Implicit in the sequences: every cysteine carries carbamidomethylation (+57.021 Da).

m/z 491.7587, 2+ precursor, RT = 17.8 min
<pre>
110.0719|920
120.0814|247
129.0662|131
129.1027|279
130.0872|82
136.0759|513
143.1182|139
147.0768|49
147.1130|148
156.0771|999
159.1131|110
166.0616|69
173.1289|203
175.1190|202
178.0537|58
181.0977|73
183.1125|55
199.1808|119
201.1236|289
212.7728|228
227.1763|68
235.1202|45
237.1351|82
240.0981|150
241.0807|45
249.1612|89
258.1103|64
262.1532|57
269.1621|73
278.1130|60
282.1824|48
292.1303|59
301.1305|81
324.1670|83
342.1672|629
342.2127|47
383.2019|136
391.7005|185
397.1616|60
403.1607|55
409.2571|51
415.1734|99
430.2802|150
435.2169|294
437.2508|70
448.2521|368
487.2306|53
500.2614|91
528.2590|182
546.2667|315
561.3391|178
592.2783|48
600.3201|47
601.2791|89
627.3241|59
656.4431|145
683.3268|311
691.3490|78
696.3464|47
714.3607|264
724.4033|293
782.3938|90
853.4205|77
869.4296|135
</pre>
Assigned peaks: 110.0719 is Imm-H; 136.0759 is Imm-Y; 156.0771 is y(1); 173.1289 is a(2); 183.1125 is b(2)-H2O; 201.1236 is b(2); 237.1351 is internal VH; 269.1621 is y(2); 278.1130 is internal YN; 282.1824 is b(3)-H2O; 301.1305 is internal HY; 324.1670 is internal SVH; 342.1672 is y(5) 2+; 383.2019 is y(3); 391.7005 is y(6) 2+; 409.2571 is a(4); 415.1734 is internal HYN; 435.2169 is y(7) 2+; 437.2508 is b(4); 487.2306 is internal SVHY; 528.2590 is y(4)-H2O; 546.2667 is y(4); 600.3201 is b(5); 683.3268 is y(5); 696.3464 is b(6)-H2O; 714.3607 is b(6); 782.3938 is y(6); 869.4296 is y(7)
Proposed sequence: ISVHYNIH
Confidence: 0.99
Modified residues: none; Molecular formula: C45H67N13O12; Calculated monoisotopic mass: 981.5032 Da; Share of listed intensity explained: 60%; Organism: Danio rerio; Observed mass: 981.503 Da; Specificity: one end was not made by the enzyme; Order not shown by the fragments: none

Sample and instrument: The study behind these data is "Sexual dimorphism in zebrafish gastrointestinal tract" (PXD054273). The analysed material came from Danio rerio. Sample details: material: gastrointestinal tract. Protease: trypsin. Tandem mass spectra were obtained on Q Exactive HF by means of HCD fragmentation.